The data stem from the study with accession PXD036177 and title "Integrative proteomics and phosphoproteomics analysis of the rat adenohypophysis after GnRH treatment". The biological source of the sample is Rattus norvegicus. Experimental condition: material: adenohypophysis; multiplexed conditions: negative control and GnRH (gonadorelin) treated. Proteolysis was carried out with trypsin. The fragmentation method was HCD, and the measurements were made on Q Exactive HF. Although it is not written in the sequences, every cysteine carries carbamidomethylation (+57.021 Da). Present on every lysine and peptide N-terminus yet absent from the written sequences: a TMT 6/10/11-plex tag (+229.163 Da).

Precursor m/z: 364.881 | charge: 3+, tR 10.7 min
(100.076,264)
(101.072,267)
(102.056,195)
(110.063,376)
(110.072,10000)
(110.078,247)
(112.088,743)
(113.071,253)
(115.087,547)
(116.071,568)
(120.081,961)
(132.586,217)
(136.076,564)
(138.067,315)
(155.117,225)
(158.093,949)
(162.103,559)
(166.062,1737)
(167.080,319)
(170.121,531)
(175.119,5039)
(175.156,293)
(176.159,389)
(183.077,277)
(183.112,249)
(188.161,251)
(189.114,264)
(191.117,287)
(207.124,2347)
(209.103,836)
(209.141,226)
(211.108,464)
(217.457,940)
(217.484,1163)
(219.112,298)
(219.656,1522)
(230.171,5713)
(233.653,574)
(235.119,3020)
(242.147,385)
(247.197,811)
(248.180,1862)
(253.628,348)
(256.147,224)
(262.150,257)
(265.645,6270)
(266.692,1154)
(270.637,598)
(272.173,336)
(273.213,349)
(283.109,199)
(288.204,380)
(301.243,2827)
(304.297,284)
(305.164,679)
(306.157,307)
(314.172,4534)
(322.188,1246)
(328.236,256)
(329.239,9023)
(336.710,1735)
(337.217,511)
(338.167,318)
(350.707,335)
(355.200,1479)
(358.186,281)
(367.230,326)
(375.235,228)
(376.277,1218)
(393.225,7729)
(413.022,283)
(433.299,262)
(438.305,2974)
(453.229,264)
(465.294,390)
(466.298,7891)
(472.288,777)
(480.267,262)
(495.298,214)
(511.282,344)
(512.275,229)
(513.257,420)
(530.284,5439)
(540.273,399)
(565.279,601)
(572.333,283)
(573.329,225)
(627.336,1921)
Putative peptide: VHPHAFR [99%]
Elemental formula: C48[13C]4H78N15[15N]O10; Explained intensity: 73%; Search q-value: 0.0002; Source protein: Reticulon-4 receptor (Rtn4r, Q99M75); Protein's organism: Rattus norvegicus; Residues whose order the peaks leave open: none
Peaks accounted for: Imm-H 110.07 | Imm-R-NH3 112.09 | Imm-F 120.08 | y1-NH3 158.09 | y1 175.12 | int. AF-CO 191.12 | int. HP-CO 207.12 | int. HA 209.10 | int. AF 219.11 | cleaved tag 230.17 | b2 2+ 233.65 | int. HP 235.12 | y4 2+ 265.65 | a1 301.24 | y2-NH3 305.16 | int. PHA 306.16 | y5 2+ 314.17 | y2 322.19 | b1 329.24 | b4 2+ 350.71 | y3 393.23 | a2 438.31 | b2 466.30 | y4-H2O 512.28 | y4-NH3 513.26 | y4 530.28 | y5 627.34